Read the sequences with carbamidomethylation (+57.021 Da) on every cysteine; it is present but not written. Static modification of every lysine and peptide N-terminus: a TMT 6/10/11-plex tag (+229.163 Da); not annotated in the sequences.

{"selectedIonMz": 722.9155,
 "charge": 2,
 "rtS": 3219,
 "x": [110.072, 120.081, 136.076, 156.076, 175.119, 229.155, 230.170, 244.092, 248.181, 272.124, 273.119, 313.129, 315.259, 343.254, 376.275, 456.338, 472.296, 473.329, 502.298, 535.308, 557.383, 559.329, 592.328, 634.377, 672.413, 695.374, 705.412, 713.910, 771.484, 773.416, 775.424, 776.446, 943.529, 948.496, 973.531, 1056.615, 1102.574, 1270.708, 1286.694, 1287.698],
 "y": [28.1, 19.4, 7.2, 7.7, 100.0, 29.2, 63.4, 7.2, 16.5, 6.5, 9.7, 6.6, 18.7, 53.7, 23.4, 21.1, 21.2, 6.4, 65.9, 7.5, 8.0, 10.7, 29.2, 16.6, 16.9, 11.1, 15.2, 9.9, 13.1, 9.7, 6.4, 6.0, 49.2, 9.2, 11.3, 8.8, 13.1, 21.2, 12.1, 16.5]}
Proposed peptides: {"LESLVGDLVDR": "99%"}
Calculated mass: 1443.8136 Da; Error: +2.0 ppm; Explained intensity: 62%; Cleavages seen: 8 of 10; Source protein: Chaperone protein DnaK (dnaK, A0A6P1ZEN0); Protein positions: 299-309; Taxon: Oceanidesulfovibrio marinus; Precursor neutral mass: 1443.816 Da; Order not shown by the fragments: G6-D7, V9-D10
What each peak is:
y1 175.119
y4 502.298
intact tag 230.170
b1 343.254
b7 943.529
b2 472.296
b10 1270.708
a1 315.259
b4 672.413
b5 771.484
y10 1102.574
y9 973.531
b3 559.329
precursor-H2O++ 713.910
y2-NH3 273.119
y7 773.416
b8 1056.615
int(VGD) 272.124

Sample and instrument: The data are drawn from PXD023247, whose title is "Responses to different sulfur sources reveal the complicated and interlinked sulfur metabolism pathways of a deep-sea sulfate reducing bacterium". The biological source of the sample is Oceanidesulfovibrio marinus. Conditions of this sample: run type: fraction series; strain: CS1; material: cells. The digesting enzyme was trypsin. Instrument: Q Exactive Plus, HCD.